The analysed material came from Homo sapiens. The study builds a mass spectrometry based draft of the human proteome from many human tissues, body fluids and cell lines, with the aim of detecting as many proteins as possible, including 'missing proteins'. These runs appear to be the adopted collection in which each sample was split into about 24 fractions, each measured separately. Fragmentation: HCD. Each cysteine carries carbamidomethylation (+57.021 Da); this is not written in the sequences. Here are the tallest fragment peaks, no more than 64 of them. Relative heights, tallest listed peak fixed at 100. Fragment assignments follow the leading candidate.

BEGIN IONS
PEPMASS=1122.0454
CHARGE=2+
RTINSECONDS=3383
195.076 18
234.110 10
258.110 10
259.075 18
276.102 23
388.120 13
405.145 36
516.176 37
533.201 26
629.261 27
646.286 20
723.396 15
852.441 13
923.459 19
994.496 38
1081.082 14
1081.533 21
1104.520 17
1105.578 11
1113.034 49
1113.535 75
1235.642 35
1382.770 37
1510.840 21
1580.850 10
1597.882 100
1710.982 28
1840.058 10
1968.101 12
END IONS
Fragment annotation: 234.11 y2+, 923.46 y8+, 994.50 y9+, 1235.64 y11+, 276.10 b2+, 405.15 b3+, 533.20 b4+, 646.29 b5+, 259.08 b2-NH3+, 388.12 b3-NH3+, 516.18 b4-NH3+, 629.26 b5-NH3+, 1113.03 precursor-H2O++, 1113.54 precursor-NH3++, 258.11 EQ internal
Candidate: QM(+15.99)EQISQFLQAAERYGINT - 0.90
Molecular formula: C96H151N27O33S
Calculated mass: 2242.0688 Da
Precursor mass error: +3.3 ppm
Matched intensity: 57%
Bond coverage: 8 of 18
Organism: Homo sapiens
Precursor neutral mass: 2242.076 Da